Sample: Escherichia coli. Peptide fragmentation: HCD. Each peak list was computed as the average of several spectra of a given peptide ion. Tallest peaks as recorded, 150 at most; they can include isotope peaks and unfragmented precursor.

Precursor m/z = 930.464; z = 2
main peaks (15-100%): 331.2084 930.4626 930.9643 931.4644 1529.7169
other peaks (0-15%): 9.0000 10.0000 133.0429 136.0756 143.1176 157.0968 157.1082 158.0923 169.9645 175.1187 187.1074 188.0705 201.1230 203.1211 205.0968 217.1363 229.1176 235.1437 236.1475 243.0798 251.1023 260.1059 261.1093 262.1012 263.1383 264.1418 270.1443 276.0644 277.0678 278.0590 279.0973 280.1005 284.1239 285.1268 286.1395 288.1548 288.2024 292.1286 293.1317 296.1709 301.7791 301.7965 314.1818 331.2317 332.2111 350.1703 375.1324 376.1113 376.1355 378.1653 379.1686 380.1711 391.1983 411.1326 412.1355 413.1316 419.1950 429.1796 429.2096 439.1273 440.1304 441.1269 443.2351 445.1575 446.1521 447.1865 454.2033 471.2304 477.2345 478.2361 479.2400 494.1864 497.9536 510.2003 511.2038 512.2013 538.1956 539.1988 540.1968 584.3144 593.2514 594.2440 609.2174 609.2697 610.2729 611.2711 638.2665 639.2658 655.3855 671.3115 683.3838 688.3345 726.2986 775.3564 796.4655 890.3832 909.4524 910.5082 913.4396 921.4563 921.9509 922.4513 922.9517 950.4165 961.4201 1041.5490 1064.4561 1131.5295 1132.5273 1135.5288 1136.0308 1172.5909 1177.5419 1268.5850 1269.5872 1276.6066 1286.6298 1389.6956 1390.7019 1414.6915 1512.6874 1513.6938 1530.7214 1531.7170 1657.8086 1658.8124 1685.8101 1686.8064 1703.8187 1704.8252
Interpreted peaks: precursor^2+ (930.4626), precursor^2+ 13C (930.9643), y3 (331.2084), precursor^2+ 13C2 (931.4644), b14 (1529.7169), precursor-NH3^2+ (921.9509), b14 13C (1530.7214), y1 (175.1187), precursor-NH3^2+ 13C (922.4513), b5 (471.2304), y3 13C (332.2111), precursor-NH3^2+ 13C2 (922.9517), y1-H2O (157.1082), b14-NH3 (1512.6874), b7 (683.3838), y12 (1389.6956), y16 (1703.8187), b14 13C2 (1531.7170), b8 (796.4655), y1-NH3 (158.0923), b9 (910.5082), b16 (1685.8101), b6 (584.3144), b11 (1172.5909), y16 13C (1704.8252), b10 (1041.5490), b5-NH3 (454.2033), b14-NH3 13C (1513.6938), y10 (1177.5419), b16 13C (1686.8064), y9 (1064.4561), a16 (1657.8086), b12 (1286.6298), precursor-H2O^2+ (921.4563), y3-NH3 (314.1818), y6-NH3 (671.3115), y4-NH3 (429.2096), y12 13C (1390.7019), y11 (1276.6066), a16 13C (1658.8124), y6 (688.3345), b13 (1414.6915), a5 (443.2351), y8 (950.4165), a7 (655.3855)
Proposed sequence: RGAGEIVLNMMNQDGVR - 99%
Molecular formula: C75H130N26O25S2; Taxon: Escherichia coli